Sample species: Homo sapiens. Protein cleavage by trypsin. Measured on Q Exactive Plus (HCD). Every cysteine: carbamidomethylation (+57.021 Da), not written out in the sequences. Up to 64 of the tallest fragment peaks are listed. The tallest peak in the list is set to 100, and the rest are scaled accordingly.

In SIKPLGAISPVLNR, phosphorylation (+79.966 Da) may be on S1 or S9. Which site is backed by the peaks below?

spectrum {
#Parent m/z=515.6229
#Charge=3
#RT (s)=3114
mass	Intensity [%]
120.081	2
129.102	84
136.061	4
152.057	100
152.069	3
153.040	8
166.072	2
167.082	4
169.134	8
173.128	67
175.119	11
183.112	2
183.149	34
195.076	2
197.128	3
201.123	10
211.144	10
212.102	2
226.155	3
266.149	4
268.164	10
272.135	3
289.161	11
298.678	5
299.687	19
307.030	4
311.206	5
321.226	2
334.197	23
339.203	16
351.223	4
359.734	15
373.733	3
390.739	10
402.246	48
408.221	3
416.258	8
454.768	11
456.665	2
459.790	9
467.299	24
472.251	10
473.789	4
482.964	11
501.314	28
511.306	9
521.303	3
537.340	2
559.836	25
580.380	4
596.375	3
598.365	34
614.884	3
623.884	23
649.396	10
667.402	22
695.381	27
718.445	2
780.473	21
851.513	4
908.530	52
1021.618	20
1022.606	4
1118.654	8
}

Take b2 at 201.123 and b6 at 596.375: this evidence fits S9 and not S1. The site turns out to be S9: SIKPLGAIS[+79.9663]PVLNR.

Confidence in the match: 0.99
Peaks accounted for: a2 = 173.128, y9-98 = 908.530, y3 = 402.246, int(PL-28) = 183.149, y5 = 598.365, y4 = 501.314, y11-98^2 = 559.836, y6-98^2 = 334.197, y12-98^2 = 623.884, y7-98 = 780.473, y10-98 = 1021.618, y5^2 = 299.687, int(PLGA) = 339.203, y1 = 175.119, y2 = 289.161, precursor-98^3 = 482.964, y9-98^2 = 454.768, b7-18 = 649.396, int(PL) = 211.144, b2 = 201.123, int(PLG) = 268.164, y7-98^2 = 390.739, y10-98^2 = 511.306, int(PV-28) = 169.134, b3-18 = 311.206, y8-98 = 851.513, b10-98^2 = 473.789, int(KP) = 226.155, y2-17 = 272.135, b6 = 596.375, int(PV) = 197.128, b2-18 = 183.112